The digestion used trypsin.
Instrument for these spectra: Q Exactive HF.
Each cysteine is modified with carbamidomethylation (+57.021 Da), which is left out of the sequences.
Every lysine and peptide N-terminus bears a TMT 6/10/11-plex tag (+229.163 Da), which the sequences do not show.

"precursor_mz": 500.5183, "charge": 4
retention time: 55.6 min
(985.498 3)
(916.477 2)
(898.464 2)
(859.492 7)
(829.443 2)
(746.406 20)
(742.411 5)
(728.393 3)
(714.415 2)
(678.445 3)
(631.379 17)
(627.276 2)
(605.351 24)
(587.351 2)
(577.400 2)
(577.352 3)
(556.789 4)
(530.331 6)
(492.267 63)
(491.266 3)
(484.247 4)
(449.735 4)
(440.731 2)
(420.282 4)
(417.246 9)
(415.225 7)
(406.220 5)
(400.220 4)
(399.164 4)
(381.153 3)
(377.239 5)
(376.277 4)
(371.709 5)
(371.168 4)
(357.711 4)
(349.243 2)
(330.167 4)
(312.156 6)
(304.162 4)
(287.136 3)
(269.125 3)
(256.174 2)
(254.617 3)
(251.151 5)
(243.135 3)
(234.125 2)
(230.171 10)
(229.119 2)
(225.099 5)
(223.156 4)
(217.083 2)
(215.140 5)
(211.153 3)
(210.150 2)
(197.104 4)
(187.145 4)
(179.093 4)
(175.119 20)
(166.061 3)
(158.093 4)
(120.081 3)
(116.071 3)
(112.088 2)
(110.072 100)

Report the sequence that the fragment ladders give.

Precursor at m/z 500.5183 and 4+, hence neutral mass 1998.044 Da.

Series: y; read from: C-terminus; start: water plus a proton (19.018):
y1 175.119: +156.101 = R
y2 304.162: +129.043 = E
y3 417.246: +113.084 = L/I
y4 530.331: +113.085 = L/I
y5 631.379: +101.048 = T
y6 746.406: +115.027 = D
y7 859.492: +113.086 = L/I
From the final y ion to the full peptide (MH+): 1139.56 = residues left unassigned

The b ladder begins at 1.007 (a proton) and is read from the N-terminus:
b1 377.239: +376.232 = F with the terminal +229.16
b2 492.267: +115.028 = D
b3 605.351: +113.084 = L/I
b4 742.411: +137.060 = H
b5 829.443: +87.032 = S
b6 916.477: +87.034 = S

Across the two ladders, b 916.477 to the complement of y 859.492: 224.09 = possibly H + S

That gives FDLHSS[gap 224.09]LDTLLER; these steps do not settle the rest. I and L are not distinguished.

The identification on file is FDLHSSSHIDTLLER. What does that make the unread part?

SH weighs 224.091, for the gap of 224.09.
Total: 1998.037 Da calculated, 1998.044 Da from the precursor.

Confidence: 99%
Identified fragments: {"H immonium": 110.07, "b2": 492.27, "b3": 605.35, "y1": 175.12, "y6": 746.41, "y5": 631.38, "cleaved tag": 230.17, "y3": 417.25, "b5 2+": 415.23, "y7": 859.49, "int(IDT-H2O)": 312.16, "y4": 530.33, "b4 2+": 371.71, "int(HS)": 225.10, "int(TL)": 215.14, "b4": 742.41, "b1": 377.24, "int(LH)": 251.15, "b5-H2O 2+": 406.22, "int(HS-CO)": 197.10, "y3-NH3": 400.22, "int(IDT)": 330.17, "int(HSSS)": 399.16, "b6-H2O 2+": 449.74, "y1-NH3": 158.09, "int(LH-CO)": 223.16, "y2": 304.16, "int(TL-CO)": 187.15, "a3": 577.35, "y2-NH3": 287.14, "int(LE)": 243.14, "b7-H2O": 985.50, "F immonium": 120.08, "y6-H2O": 728.39, "int(DL)": 229.12, "a4": 714.42, "b5": 829.44, "a1": 349.24, "b6": 916.48, "b6-H2O": 898.46, "R-NH3 immonium": 112.09, "int(DT)": 217.08}